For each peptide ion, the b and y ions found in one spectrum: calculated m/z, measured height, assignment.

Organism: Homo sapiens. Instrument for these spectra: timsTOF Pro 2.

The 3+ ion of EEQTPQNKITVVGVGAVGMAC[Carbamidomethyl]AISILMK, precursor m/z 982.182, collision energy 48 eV
259.092 66 b(2)
387.151 54 b(3)
391.237 38 y(3)
468.256 74 y(8)^2
488.199 33 b(4)
504.321 81 y(4)
534.770 68 b(9)^2
569.295 21 y(10)^2
585.293 67 b(10)^2
591.353 67 y(5)
634.828 82 b(11)^2
647.340 71 y(12)^2
684.362 100 b(12)^2
704.438 59 y(6)
712.873 75 b(13)^2
762.407 48 b(14)^2
775.475 59 y(7)
789.414 72 y(16)^2
790.918 79 b(15)^2
826.436 85 b(16)^2
827.353 50 b(7)
838.948 48 y(17)^2
904.481 54 b(18)^2
935.505 86 y(8)
955.448 40 b(8)
970.001 40 b(19)^2
1005.520 77 b(20)^2
1006.542 100 y(9)
1068.532 34 b(9)
1085.535 23 b(21)^2
1121.054 57 b(22)^2
1137.583 41 y(10)
1169.580 28 b(10)
1177.596 39 b(23)^2
1194.604 48 y(11)
1268.648 30 b(11)
1293.673 41 y(12)
1364.710 37 y(13)
1421.731 12 y(14)
1424.738 36 b(13)
1523.806 41 b(14)

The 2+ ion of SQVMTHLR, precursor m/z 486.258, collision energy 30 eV
216.098 100 b(2)
288.203 67 y(2)
315.166 72 b(3)
526.310 79 y(4)
657.350 72 y(5)
756.419 76 y(6)

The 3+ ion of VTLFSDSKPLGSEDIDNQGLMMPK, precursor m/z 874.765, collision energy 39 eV
244.166 49 y(2)
314.207 70 b(3)
461.276 75 b(4)
506.247 47 y(4)
517.244 100 y(9)^2
548.308 76 b(5)
616.830 75 b(12)^2
676.352 36 y(6)
738.864 76 b(14)^2
750.367 33 b(7)
767.847 65 y(14)^2
804.411 7 y(7)
872.916 38 y(16)^2
878.462 46 b(8)
918.454 62 y(8)
973.971 51 b(18)^2
975.515 30 b(9)
1002.481 75 b(19)^2
1033.480 56 y(9)
1037.993 87 y(19)^2
1081.509 38 y(20)^2
1088.599 43 b(10)
1124.544 52 b(21)^2
1155.043 38 y(21)^2
1211.585 53 y(22)^2
1261.592 55 y(11)
1262.109 59 y(23)^2

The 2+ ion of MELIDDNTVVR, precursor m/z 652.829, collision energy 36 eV
374.174 40 b(3)
487.258 48 b(4)
588.346 27 y(5)
703.373 45 y(6)
717.312 24 b(6)
818.400 100 y(7)
931.484 29 y(8)
1044.568 38 y(9)